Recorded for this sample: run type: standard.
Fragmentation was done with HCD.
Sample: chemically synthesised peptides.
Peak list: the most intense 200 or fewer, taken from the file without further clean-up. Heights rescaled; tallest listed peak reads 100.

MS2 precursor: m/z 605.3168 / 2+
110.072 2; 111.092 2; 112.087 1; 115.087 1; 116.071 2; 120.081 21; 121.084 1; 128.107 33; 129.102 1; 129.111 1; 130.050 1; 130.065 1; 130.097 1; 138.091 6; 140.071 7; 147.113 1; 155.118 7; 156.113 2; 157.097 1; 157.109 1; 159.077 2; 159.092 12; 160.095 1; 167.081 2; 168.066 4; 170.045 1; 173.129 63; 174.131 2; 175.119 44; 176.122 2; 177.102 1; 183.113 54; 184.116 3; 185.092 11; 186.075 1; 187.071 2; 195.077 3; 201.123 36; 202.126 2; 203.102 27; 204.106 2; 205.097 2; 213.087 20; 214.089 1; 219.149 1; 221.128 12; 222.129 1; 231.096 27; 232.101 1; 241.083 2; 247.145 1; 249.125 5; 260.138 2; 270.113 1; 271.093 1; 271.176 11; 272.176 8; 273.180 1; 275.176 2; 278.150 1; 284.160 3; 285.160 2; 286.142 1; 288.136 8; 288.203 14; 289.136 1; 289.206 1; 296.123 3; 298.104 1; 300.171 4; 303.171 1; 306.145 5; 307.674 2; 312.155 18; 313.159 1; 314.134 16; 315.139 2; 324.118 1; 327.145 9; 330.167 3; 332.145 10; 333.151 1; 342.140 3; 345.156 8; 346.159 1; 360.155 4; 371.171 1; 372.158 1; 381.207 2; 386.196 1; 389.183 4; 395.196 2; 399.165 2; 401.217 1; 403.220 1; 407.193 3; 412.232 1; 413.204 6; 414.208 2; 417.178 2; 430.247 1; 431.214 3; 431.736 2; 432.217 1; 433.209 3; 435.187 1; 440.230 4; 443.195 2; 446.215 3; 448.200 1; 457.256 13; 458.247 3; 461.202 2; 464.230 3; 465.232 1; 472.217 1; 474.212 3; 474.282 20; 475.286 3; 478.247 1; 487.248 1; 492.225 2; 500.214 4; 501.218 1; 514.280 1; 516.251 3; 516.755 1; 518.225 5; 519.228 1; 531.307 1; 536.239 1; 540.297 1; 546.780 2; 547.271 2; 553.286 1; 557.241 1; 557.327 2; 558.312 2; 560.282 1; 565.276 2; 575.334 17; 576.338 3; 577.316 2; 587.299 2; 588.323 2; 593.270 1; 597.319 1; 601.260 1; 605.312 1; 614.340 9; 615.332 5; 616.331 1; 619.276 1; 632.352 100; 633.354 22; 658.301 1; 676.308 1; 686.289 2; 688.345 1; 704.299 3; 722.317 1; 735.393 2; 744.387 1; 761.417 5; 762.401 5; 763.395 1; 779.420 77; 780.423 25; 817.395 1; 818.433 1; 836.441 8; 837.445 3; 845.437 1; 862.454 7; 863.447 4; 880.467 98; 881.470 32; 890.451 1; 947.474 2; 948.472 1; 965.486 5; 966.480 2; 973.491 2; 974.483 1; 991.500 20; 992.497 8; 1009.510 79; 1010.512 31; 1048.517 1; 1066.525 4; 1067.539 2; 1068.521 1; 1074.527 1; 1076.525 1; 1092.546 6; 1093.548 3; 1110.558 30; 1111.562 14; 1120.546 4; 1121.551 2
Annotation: 175.12 [y(1)] | 288.20 [y(2)] | 474.28 [y(3)] | 575.33 [y(4)] | 632.35 [y(5)] | 779.42 [y(6)] | 880.47 [y(7)] | 1009.51 [y(8)] | 1110.56 [y(9)] | 201.12 [b(2)] | 330.17 [b(3)] | 431.21 [b(4)] | 157.11 [y(1)-H2O] | 271.18 [y(2)-NH3] | 457.26 [y(3)-NH3] | 614.34 [y(5)-H2O] | 307.67 [y(5)-H2O 2+] | 761.42 [y(6)-H2O] | 762.40 [y(6)-NH3] | 381.21 [y(6)-H2O 2+] | 862.45 [y(7)-H2O] | 863.45 [y(7)-NH3] | 431.74 [y(7)-H2O 2+] | 991.50 [y(8)-H2O] | 1092.55 [y(9)-H2O] | 546.78 [y(9)-H2O 2+] | 547.27 [y(9)-NH3 2+] | 183.11 [b(2)-H2O] | 312.16 [b(3)-H2O] | 413.20 [b(4)-H2O] | 173.13 [a(2)] | 403.22 [a(4)] | 159.08 [GT internal] | 177.10 [FG-CO internal] | 203.10 [TE-CO internal] | 205.10 [FG internal] | 213.09 [TE-H2O internal] | 221.13 [TF-CO internal] | 231.10 [TE internal] | 249.13 [TF internal] | 260.14 [TW-CO internal] | 272.18 [WI-CO internal] | 288.14 [TW internal] | 300.17 [WI internal] | 306.15 [TFG internal] | 314.13 [TET-H2O internal] | 327.15 [GTW-H2O internal] | 332.15 [TET internal] | 345.16 [GTW internal] | 401.22 [TWI internal] | 407.19 [TFGT internal] | 435.19 [ETFG internal] | 492.23 [FGTW internal] | 112.09 [imm R-NH3] | 120.08 [imm F] | 159.09 [imm W] | 121.08 [imm F isotope] | 160.10 [imm W isotope] | 174.13 [a(2) isotope] | 176.12 [y(1) isotope] | 184.12 [b(2)-H2O isotope] | 202.13 [b(2) isotope] | 204.11 [TE-CO internal isotope] | 214.09 [TE-H2O internal isotope] | 222.13 [TF-CO internal isotope] | 232.10 [TE internal isotope] | 273.18 [WI-CO internal isotope] | 289.14 [TW internal isotope] | 289.21 [y(2) isotope] | 313.16 [b(3)-H2O isotope] | 315.14 [TET-H2O internal isotope] | 333.15 [TET internal isotope] | 346.16 [GTW internal isotope] | 414.21 [b(4)-H2O isotope] | 432.22 [b(4) isotope] | 475.29 [y(3) isotope] | 576.34 [y(4) isotope] | 633.35 [y(5) isotope] | 780.42 [y(6) isotope] | 881.47 [y(7) isotope] | 992.50 [y(8)-H2O isotope] | 1010.51 [y(8) isotope] | 1093.55 [y(9)-H2O isotope] | 1111.56 [y(9) isotope]
Best candidate: VTETFGTWIR [0.99]
Formula: C56H84N14O16
Precursor error: +0.1 ppm
Explained intensity: 81%
Cleavages seen: 9 of 9
Precursor neutral mass: 1208.619 Da
Stretches of unproven order: none